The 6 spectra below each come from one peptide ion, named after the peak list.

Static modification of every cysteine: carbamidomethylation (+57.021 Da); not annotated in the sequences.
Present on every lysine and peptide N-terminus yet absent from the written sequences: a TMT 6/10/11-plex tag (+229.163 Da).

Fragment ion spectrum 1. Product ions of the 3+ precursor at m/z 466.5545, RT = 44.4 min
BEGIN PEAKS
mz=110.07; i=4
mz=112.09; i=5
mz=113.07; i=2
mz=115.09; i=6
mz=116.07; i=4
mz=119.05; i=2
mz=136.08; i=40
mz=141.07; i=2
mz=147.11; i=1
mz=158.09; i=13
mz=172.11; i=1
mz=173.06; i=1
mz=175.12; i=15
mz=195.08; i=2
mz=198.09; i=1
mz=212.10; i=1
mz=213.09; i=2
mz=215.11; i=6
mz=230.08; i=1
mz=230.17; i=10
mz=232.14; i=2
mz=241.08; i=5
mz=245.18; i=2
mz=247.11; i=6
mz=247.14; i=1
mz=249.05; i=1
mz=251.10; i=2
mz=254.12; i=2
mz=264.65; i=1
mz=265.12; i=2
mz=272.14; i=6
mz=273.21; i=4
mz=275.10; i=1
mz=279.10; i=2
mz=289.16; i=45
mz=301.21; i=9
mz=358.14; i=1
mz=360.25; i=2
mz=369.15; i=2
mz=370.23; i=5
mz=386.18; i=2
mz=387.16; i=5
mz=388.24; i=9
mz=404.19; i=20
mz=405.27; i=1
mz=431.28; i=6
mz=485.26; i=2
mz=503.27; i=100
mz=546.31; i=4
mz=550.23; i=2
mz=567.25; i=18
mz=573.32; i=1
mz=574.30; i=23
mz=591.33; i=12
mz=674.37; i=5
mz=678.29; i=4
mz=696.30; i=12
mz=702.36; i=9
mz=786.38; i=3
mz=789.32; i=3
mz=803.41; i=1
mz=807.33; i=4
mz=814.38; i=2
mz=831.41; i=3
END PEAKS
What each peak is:
112.09 → immonium R-NH3
136.08 → immonium Y
158.09 → y1-NH3
173.06 → int(DG)
175.12 → y1
215.11 → y2-NH3
230.08 → int(DGG)
230.17 → whole tag
232.14 → y2
251.10 → int(YD-CO)
272.14 → y3-NH3
273.21 → a1
279.10 → int(YD)
289.16 → y3
301.21 → b1
360.25 → a2
370.23 → b2-H2O
386.18 → y4-H2O
387.16 → y4-NH3
388.24 → b2
404.19 → y4
485.26 → b3-H2O
503.27 → b3
546.31 → a4
550.23 → y5-NH3
567.25 → y5
574.30 → b4
674.37 → a5
678.29 → y6-H2O
696.30 → y6
702.36 → b5
803.41 → a6
807.33 → y7-NH3
814.38 → b6-NH3
831.41 → b6
Sequence: ASDAQEYDGGR
Confidence: very strong, 99%
Molecular formula: C54[13C]4H89N16[15N]O23 | Calculated monoisotopic mass: 1396.6422 Da | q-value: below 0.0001 | Residues the ladder does not order: none

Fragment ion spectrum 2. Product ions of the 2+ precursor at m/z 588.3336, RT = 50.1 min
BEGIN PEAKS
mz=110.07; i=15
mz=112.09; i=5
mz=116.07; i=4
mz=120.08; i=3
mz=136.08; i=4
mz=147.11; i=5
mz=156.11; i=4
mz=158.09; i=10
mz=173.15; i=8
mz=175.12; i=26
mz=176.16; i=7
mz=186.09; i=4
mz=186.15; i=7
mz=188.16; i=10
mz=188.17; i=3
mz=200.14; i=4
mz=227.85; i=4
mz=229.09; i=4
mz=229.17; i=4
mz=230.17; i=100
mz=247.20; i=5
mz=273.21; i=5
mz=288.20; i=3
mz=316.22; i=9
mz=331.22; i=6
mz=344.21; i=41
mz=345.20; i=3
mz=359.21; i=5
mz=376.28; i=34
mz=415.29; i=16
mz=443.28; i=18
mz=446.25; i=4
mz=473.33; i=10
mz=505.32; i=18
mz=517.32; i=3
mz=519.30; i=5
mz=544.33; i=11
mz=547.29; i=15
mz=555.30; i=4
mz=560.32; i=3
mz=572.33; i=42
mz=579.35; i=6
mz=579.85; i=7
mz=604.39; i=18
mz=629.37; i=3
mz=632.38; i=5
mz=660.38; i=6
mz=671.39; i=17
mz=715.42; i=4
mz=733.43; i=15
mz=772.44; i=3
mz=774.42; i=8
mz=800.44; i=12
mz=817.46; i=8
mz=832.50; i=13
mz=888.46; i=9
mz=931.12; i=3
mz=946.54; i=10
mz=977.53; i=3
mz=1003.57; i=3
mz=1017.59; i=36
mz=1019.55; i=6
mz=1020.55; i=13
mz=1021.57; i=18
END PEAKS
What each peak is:
112.09 → immonium R-NH3
158.09 → y1-NH3
175.12 → y1
230.17 → whole tag
288.20 → y2
331.22 → a1
359.21 → b1
446.25 → b2
519.30 → a3
547.29 → b3
629.37 → y5
632.38 → a4
660.38 → b4
774.42 → b5
817.46 → y7
888.46 → b6
Sequence: ESTINNLR
Confidence: very strong, 99%
Molecular formula: C46[13C]4H87N14[15N]O17 | Calculated monoisotopic mass: 1174.6509 Da | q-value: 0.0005 | Residues the ladder does not order: none

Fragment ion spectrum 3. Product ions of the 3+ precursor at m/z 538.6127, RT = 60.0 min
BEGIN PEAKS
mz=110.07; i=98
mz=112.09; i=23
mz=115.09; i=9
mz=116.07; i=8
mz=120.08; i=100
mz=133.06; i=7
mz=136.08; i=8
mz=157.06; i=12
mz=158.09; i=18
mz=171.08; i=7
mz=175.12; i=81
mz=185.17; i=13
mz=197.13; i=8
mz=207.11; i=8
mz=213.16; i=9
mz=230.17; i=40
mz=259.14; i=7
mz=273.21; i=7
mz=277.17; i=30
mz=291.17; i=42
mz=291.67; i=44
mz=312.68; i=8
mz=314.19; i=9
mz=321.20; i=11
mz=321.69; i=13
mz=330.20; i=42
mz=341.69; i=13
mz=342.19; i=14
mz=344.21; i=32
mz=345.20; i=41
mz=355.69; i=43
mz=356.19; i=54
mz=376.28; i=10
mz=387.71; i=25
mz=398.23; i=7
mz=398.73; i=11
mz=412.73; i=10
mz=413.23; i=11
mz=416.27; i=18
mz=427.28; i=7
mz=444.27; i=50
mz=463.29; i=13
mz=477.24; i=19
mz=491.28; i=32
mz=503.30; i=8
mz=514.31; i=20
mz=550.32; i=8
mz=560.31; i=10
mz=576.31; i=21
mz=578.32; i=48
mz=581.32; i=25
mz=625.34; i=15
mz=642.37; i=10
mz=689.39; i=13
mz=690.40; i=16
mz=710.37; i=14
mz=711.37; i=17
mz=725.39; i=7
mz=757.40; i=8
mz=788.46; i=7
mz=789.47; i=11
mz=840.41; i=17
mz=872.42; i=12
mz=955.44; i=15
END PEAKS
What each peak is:
112.09 → immonium R-NH3
120.08 → immonium F
158.09 → y1-NH3
175.12 → y1
230.17 → whole tag
314.19 → y2-NH3
321.20 → y5-H2O++
321.69 → y5-NH3++
330.20 → y5++
344.21 → b1
387.71 → y6++
427.28 → y3-NH3
463.29 → a2
491.28 → b2
514.31 → y4-NH3
550.32 → a3
560.31 → b3-H2O
578.32 → b3
642.37 → y5-NH3
725.39 → b4
757.40 → y6-NH3
840.41 → b5
872.42 → y7-NH3
955.44 → b6
Sequence: NFSFDDQSIRR
Confidence: very strong, 99%
Molecular formula: C67[13C]4H109N20[15N]O22 | Calculated monoisotopic mass: 1612.8161 Da | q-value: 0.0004 | Residues the ladder does not order: Q7-R10

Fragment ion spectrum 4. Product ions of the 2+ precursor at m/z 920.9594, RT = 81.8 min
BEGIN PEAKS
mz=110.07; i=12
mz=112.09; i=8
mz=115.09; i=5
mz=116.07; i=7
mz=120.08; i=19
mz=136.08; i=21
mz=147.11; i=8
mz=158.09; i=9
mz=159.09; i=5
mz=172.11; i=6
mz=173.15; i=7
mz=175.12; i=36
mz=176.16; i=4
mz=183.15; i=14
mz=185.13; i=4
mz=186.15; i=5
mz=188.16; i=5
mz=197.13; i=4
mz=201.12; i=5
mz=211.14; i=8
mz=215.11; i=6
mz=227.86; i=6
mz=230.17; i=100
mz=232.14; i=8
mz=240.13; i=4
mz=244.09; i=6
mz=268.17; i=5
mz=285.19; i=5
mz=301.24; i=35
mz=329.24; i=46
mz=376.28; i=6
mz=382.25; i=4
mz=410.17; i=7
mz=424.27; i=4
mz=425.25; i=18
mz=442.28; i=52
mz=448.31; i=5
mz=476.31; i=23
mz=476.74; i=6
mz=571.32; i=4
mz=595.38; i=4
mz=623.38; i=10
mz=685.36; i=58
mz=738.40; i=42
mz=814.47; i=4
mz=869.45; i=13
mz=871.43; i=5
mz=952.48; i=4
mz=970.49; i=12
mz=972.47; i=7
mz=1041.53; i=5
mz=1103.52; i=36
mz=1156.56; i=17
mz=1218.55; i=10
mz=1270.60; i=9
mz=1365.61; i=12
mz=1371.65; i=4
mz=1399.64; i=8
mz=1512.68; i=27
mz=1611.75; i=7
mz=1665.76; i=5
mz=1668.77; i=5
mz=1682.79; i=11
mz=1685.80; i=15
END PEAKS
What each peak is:
112.09 → immonium R-NH3
120.08 → immonium F
158.09 → y1-NH3
175.12 → y1
183.15 → int(PL-CO)
211.14 → int(PL)
215.11 → y2-NH3
230.17 → whole tag
232.14 → y2
244.09 → int(NE)
268.17 → int(PLG)
301.24 → a1
329.24 → b1
410.17 → int(FFD)
424.27 → y4-H2O
425.25 → y4-NH3
442.28 → y4
448.31 → a2
476.31 → b2
571.32 → y5
595.38 → a3
623.38 → b3
685.36 → y6
738.40 → b4
869.45 → b5
871.43 → y8
952.48 → b6-H2O
970.49 → b6
972.47 → y9
1041.53 → b7
1103.52 → y10
1156.56 → b8
1218.55 → y11
1270.60 → b9
1365.61 → y12
1371.65 → a10
1399.64 → b10
1512.68 → y13
Sequence: VFFDMTADNEPLGR
Confidence: very strong, 99%
Molecular formula: C79[13C]4H126N19[15N]O25S | Calculated monoisotopic mass: 1839.9028 Da | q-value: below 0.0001 | Residues the ladder does not order: P11-L12

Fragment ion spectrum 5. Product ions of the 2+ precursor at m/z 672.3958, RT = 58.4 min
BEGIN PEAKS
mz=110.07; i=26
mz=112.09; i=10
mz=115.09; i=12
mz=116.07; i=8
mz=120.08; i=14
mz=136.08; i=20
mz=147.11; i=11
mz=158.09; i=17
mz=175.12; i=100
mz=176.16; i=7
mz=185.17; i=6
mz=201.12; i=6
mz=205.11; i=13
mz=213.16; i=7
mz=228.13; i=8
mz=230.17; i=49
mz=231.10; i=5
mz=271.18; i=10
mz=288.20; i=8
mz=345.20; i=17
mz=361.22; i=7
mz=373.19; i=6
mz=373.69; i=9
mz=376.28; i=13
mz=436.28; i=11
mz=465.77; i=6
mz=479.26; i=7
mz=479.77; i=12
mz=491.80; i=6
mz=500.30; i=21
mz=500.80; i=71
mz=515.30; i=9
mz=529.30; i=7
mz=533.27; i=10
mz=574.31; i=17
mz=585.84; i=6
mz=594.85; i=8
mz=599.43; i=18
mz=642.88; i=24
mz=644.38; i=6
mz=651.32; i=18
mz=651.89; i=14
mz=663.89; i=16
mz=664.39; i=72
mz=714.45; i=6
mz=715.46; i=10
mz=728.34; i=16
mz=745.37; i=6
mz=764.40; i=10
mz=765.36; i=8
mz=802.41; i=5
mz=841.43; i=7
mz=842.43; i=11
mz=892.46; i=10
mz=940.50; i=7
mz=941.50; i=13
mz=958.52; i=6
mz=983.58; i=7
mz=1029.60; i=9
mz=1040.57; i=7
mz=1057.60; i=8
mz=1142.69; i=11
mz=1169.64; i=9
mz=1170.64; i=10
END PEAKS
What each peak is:
112.09 → immonium R-NH3
158.09 → y1-NH3
175.12 → y1
230.17 → whole tag
271.18 → y2-NH3
288.20 → y2
345.20 → b1
373.19 → b4++
479.26 → b6++
500.30 → y8++
599.43 → y5
714.45 → y6
728.34 → b4-NH3
745.37 → b4
841.43 → b5-NH3
940.50 → b6-NH3
Sequence: DERDLVVLR
Confidence: very strong, 99%
Molecular formula: C55[13C]4H103N16[15N]O18 | Calculated monoisotopic mass: 1342.7772 Da | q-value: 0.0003 | Residues the ladder does not order: E2-R3, L5-V6

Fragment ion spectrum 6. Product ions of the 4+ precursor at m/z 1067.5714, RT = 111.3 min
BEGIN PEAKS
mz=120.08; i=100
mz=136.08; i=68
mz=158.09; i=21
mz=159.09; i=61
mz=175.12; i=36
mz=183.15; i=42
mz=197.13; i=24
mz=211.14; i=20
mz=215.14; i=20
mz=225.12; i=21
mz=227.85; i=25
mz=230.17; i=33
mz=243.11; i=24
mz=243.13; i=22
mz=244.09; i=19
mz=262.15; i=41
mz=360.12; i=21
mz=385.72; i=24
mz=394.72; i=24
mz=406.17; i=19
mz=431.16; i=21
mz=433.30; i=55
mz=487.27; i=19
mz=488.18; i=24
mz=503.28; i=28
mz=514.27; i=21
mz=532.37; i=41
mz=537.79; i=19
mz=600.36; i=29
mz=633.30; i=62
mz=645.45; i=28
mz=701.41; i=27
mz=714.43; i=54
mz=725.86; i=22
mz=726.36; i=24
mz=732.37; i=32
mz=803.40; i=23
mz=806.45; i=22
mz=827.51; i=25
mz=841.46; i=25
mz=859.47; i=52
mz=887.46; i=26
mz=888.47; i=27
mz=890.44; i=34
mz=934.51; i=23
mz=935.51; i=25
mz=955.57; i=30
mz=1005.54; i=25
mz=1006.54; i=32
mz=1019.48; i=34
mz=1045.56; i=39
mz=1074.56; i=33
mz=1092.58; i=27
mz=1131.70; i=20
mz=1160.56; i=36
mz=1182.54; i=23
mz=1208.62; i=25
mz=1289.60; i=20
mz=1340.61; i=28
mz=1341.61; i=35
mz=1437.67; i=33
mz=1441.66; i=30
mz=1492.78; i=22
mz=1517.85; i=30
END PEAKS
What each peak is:
120.08 → immonium F
230.17 → whole tag
433.30 → y2
532.37 → y3
645.45 → y4
714.43 → b4
827.51 → b5
955.57 → b6
1131.70 → y8
1492.78 → b11
1517.85 → y12
Sequence: ILEELQSFSTDTPIVLTGDFNSLPDSSPIEFLVGK
Confidence: strong, 90%
Molecular formula: C189[13C]8H310N40[15N]2O62 | Calculated monoisotopic mass: 4266.2605 Da | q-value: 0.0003 | Residues the ladder does not order: I1-E4, S7-D11, T12-L23, P24-S27, P28-F31, G34-K35

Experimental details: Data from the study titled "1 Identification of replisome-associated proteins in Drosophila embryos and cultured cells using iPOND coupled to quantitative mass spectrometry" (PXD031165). In terms of species, the sample is from Drosophila melanogaster. EdU pulse (about 10 min) or thymidine chase (30 min), formaldehyde fixation, click biotinylation, streptavidin capture; trypsin digestion, TMT10plex labelling, MudPIT LC-MS/MS on Exploris 480 (embryos) or Q Exactive HF (S2 cells), Proteome Discoverer search results. Sample details: extract: iPOND streptavidin pull-down of EdU-labelled nascent chromatin; multiplexed conditions: EdU pulse and thymidine chase replicates. The sample was digested using trypsin. MS/MS fragmentation: HCD.